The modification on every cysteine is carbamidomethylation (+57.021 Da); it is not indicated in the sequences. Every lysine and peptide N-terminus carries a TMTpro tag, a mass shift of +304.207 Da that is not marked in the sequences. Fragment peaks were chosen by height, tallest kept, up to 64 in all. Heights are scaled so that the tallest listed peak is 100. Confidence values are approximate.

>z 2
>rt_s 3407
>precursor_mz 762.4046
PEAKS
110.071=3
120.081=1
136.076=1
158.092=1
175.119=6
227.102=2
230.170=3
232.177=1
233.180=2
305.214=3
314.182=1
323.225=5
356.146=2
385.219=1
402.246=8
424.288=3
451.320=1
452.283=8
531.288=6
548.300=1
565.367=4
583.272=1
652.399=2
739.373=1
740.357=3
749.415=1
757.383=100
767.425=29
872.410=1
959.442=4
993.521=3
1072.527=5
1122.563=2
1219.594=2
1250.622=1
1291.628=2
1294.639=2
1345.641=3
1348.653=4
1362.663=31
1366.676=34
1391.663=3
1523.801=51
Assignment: FISDPEEAGVR, probability 99%
Modified residues: only the fixed ones
Monoisotopic mass: 1522.7952 Da
Error: -0.4 ppm
Share of listed intensity explained: 71%
Bond coverage: 8 of 10
Order not shown by the fragments: P5-E6, A8-G9
Assignments:
120.081,imm F
158.092,y(1)-NH3
175.119,y(1)
227.102,int. PE
305.214,tag ion
314.182,y(3)-NH3
356.146,int. PEE
385.219,y(4)-NH3
402.246,y(4)
424.288,a(1)
452.283,b(1)
531.288,y(5)
565.367,b(2)
583.272,int. PEEAGV
652.399,b(3)
739.373,y(7)-H2O
740.357,y(7)-NH3
749.415,b(4)-H2O
757.383,y(7)
767.425,b(4)
872.410,y(8)
959.442,y(9)
993.521,b(6)
1072.527,y(10)
1122.563,b(7)
1250.622,b(9)
1523.801,precursor

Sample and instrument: The sample was sourced from Rattus norvegicus. Recorded for this sample: material: hippocampus; time: aged (70 weeks old at start); tmt mix: ethanol gavage and water gavage rats; fraction: 19. Proteins were subjected to digestion with trypsin. The spectra were recorded on Q Exactive HF.